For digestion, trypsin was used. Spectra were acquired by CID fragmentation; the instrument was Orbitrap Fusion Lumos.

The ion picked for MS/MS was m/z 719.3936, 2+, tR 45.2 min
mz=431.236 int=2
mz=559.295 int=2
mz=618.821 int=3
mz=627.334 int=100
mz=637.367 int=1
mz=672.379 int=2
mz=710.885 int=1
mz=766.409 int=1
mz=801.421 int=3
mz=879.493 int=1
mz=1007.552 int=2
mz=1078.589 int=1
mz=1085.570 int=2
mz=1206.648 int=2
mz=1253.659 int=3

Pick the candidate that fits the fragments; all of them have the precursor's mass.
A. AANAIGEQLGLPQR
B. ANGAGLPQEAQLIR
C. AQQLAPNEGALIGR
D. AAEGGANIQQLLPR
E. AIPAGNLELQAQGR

The answer is AIPAGNLELQAQGR, option E. b and y ions matched: 0 for A, 0 for B, 1 for C, 0 for D and 13 for E.

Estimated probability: 99%
Annotation: {"y12++": 627.334, "y12": 1253.659, "y7": 801.421, "y12-NH3++": 618.821, "y4": 431.236, "y6": 672.379, "b12": 1206.648, "b10": 1007.552, "y5": 559.295, "y10": 1085.570, "b9": 879.493, "precursor-NH3++": 710.885, "b11": 1078.589, "b8": 766.409, "b7": 637.367}